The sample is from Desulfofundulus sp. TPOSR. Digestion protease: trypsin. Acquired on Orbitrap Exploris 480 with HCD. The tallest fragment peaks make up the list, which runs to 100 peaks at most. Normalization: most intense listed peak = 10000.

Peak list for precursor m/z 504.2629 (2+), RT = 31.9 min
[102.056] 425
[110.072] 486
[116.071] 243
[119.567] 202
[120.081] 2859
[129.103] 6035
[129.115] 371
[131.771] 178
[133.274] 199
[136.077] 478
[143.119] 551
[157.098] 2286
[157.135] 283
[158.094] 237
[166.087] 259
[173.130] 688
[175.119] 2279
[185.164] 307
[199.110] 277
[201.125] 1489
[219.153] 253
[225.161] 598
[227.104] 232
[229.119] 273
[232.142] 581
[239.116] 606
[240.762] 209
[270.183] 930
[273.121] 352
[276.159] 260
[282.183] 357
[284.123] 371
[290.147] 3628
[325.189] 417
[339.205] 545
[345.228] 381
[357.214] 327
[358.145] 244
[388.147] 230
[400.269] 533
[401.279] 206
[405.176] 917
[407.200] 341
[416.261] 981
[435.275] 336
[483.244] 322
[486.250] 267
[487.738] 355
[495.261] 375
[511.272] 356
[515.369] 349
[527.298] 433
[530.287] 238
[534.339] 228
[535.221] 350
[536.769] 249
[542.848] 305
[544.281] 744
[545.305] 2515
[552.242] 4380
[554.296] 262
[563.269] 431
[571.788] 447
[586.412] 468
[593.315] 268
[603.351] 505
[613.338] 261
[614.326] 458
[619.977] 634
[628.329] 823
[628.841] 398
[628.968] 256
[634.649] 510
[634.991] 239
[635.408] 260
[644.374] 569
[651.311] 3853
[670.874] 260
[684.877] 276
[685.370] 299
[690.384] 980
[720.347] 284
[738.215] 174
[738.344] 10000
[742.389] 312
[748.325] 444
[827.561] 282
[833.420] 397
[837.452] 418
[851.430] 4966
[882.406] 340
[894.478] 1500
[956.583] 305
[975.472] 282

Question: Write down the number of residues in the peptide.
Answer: 9 residues in total.

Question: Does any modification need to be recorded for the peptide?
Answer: Negative.

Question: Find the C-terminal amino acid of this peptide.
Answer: Arginine, i.e. R.

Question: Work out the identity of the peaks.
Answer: y1 = 175.119, y2 = 290.147, y3 = 405.176, y4 = 552.242, y5 = 651.311, y6 = 738.344, y7 = 851.430, b2 = 157.098, b3 = 270.183, b4 = 357.214, b6 = 603.351, y1-17 = 158.094, y2-17 = 273.121, y3-17 = 388.147, y4-17 = 535.221, b4-18 = 339.205, a2 = 129.103, parent-18^2 = 495.261, internal LS-28 = 173.130, internal LS = 201.125, F immonium = 120.081, R immonium = 129.115

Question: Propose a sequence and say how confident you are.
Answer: GVLSVFDDR
ID confidence: very high, 99%
Alternative assignments: nothing close
Probable co-eluting peptide: GYRGEKPADLPALVEAIGR/4 at m/z 503.78, with y2 = 232.142, y3 = 345.228, y4 = 416.261, y5 = 545.305, y6 = 644.374